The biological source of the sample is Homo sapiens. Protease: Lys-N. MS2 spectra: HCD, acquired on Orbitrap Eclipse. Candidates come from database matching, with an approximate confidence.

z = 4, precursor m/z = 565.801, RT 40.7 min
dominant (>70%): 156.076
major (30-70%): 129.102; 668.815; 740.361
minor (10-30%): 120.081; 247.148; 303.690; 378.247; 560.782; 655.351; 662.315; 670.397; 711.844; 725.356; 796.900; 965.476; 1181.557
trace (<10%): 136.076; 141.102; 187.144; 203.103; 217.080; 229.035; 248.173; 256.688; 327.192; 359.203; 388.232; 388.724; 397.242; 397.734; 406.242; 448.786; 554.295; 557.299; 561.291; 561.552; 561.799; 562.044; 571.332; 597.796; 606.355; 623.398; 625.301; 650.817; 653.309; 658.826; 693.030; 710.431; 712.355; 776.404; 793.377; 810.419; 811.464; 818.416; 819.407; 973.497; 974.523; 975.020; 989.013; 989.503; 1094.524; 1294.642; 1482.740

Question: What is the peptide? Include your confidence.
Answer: KRIPQSTLSEFYPRDSAKH 0.99

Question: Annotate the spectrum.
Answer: 120.081 Imm-F, 136.076 Imm-Y, 156.076 y1, 248.173 b4²⁺, 303.690 b5-NH3²⁺, 397.242 b7-H2O²⁺, 397.734 b7-NH3²⁺, 406.242 b7²⁺, 560.782 y9²⁺, 623.398 b5, 625.301 y10²⁺, 655.351 internal PRDSAK, 668.815 y11²⁺, 710.431 b6, 725.356 y12²⁺, 810.419 y7, 819.407 y14²⁺, 989.013 b17²⁺

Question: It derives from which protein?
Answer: V-type proton ATPase subunit B, brain isoform (ATP6V1B2, P21281), residues 493 to 511.